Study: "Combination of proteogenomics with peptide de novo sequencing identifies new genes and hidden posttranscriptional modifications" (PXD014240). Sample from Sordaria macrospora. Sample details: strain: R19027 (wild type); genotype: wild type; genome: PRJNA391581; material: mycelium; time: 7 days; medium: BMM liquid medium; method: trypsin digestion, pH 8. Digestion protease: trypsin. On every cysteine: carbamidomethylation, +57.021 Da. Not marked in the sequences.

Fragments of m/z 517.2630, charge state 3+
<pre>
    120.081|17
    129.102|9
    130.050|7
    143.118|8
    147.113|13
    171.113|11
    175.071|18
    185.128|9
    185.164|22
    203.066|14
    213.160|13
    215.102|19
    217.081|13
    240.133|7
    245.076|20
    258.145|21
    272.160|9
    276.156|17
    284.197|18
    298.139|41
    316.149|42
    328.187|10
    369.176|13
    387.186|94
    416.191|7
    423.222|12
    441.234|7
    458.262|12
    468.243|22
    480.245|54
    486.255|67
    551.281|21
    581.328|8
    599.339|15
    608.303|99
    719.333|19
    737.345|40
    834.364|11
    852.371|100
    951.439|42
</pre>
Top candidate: DSLAVIVDEGAGFEK (almost certain)
Modifications: none
Elemental formula: C68H108N16O25
Matched intensity: 97%
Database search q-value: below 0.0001
Protein's organism: Sordaria macrospora
Observed mass: 1548.767 Da
Order not shown by the fragments: D1-S2
Annotation:
852.371 → y8
608.303 → y6
387.186 → b4
486.255 → b5
480.245 → y4
316.149 → b3
951.439 → y9
298.139 → b3-H2O
737.345 → y7
185.164 → int. VI-CO
468.243 → b5-H2O
551.281 → y5
258.145 → y2-H2O
245.076 → int. DE
719.333 → y7-H2O
215.102 → int. VD
175.071 → a2
284.197 → int. LAV
120.081 → Imm-F
276.156 → y2
599.339 → b6
203.066 → b2
147.113 → y1
369.176 → y7^2
217.081 → int. DE-CO
213.160 → int. VI
458.262 → a5
423.222 → y3
834.364 → y8-H2O
171.113 → int. AV
328.187 → int. IVD
185.128 → int. LA
129.102 → y1-H2O
272.160 → int. SLA
143.118 → int. AV-CO
581.328 → b6-H2O